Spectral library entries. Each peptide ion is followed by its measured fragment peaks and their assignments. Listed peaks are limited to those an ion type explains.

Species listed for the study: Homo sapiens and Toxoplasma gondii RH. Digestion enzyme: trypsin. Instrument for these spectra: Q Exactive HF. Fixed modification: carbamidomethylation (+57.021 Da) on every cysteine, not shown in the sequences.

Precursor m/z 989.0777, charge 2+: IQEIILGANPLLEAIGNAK
242.150 4 b2
371.192 12 b3
389.215 2 y4
467.256 2 b4-NH3
484.277 9 b4
502.301 2 y5
573.339 5 y6
597.358 3 b5
702.379 5 y7
815.446 5 y8
1025.596 18 y10
1139.631 7 y11
1267.691 32 y13
1380.774 33 y14
1386.776 100 b13-H2O
ID confidence: high

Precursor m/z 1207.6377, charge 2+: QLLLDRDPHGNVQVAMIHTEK
239.115 1 int HT
377.202 2 y3
496.253 8 y4-H2O
514.262 13 y4
627.345 5 y5
633.305 2 int PHGNVQ
679.850 2 b12++
722.420 2 b6-NH3
732.379 3 y13++
739.455 2 b6
743.892 6 b13++
758.387 3 y6
793.426 7 b14++
819.939 9 b15-H2O++
828.937 32 b15++
836.458 16 b7-H2O
854.475 60 b7
885.961 2 b16-NH3++
894.462 16 b16++
916.457 8 y16++
928.487 7 y8
942.490 5 b17-NH3++
951.003 9 b17++
1056.550 4 y9
1071.559 8 b9-NH3
1088.581 6 b9
1126.078 12 b20-NH3++
1134.567 11 b20++
1143.598 10 y20++
1198.625 100 parent-H2O++
1560.794 62 y14
1873.004 29 a17
1900.991 35 b17
ID confidence: high

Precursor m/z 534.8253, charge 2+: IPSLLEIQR
157.097 1 int PS-CO
175.119 5 y1
185.092 2 int PS
201.124 1 int SL
280.166 2 b3-H2O
298.176 4 b3
399.234 2 y3-NH3
416.262 5 y3
478.283 11 y8++
527.293 1 y4-H2O
545.305 17 y4
658.390 37 y5
771.475 32 y6
858.506 100 y7
955.559 49 y8
ID confidence: fairly high

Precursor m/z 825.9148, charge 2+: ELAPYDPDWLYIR
215.140 3 a2
243.134 2 b2
376.151 6 int PYD
447.190 1 int APYD
451.270 2 y3
669.332 2 y10++
675.317 1 int PDWLY
750.431 24 y5
865.460 3 y6
945.494 2 y7-NH3
962.511 100 y7
1077.536 27 y8
1240.602 19 y9
1337.657 33 y10
1408.693 5 y11
ID confidence: high

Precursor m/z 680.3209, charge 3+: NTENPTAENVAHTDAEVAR
175.120 5 y1
216.099 7 b2
327.129 5 b3-H2O
449.722 5 y8++
513.231 8 int PTAEN
545.307 17 y5
591.799 5 y11++
612.302 8 int PTAENV
647.313 10 y12-H2O++
656.321 11 y12++
660.341 17 y6
691.836 22 y13++
733.360 13 y14-H2O++
742.366 25 y14++
761.383 40 y7
781.881 16 y15-H2O++
790.889 69 y15++
839.397 9 y16-NH3++
847.914 7 y16++
881.421 6 y8-NH3
898.440 73 y8
951.459 8 y9-H2O
969.478 100 y9
1068.540 22 y10
1182.586 37 y11
1311.628 31 y12
1382.675 27 y13
ID confidence: high